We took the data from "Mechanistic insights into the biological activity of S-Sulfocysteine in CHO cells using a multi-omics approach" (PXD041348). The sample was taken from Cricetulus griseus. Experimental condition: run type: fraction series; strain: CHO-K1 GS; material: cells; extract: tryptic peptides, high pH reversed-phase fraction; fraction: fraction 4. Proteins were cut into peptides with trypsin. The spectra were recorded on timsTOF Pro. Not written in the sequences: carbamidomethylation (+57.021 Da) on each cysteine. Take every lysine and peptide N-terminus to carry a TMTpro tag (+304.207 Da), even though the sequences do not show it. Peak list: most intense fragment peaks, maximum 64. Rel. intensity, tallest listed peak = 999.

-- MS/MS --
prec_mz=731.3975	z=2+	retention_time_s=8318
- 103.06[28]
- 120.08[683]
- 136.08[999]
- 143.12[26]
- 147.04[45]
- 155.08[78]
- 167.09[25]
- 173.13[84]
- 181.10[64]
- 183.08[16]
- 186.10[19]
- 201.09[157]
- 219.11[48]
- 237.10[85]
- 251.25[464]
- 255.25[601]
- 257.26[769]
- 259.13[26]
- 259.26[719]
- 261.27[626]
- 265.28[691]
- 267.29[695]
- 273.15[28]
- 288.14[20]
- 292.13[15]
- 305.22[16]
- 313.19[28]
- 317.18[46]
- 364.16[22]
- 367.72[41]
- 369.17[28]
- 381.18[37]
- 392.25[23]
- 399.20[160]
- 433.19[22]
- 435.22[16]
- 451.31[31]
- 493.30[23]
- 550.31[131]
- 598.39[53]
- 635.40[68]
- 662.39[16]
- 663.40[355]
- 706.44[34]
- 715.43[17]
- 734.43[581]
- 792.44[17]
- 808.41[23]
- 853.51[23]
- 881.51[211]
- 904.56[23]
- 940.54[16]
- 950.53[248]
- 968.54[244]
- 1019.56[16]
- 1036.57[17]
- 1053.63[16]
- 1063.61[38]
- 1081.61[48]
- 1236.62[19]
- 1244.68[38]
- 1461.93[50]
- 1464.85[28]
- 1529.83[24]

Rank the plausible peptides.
{"STGLAFSLYQA": "99%"}

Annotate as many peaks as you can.
Imm-F 120.08, Imm-Y 136.08, y2-NH3 201.09, tag ion 305.22, y3 381.18, b1 392.25, b2 493.30, b3 550.31, a4 635.40, b4 663.40, a5 706.44, b5 734.43, a6 853.51, b6 881.51, a7 940.54, b7-H2O 950.53, b7 968.54, b8-H2O 1063.61, b8 1081.61, b9 1244.68

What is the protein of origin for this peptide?
Serpin H1 (Serpinh1, Q9Z1W7), residues 46 to 56; it is shared, with other genes numbering 2.

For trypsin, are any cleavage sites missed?
No missed sites.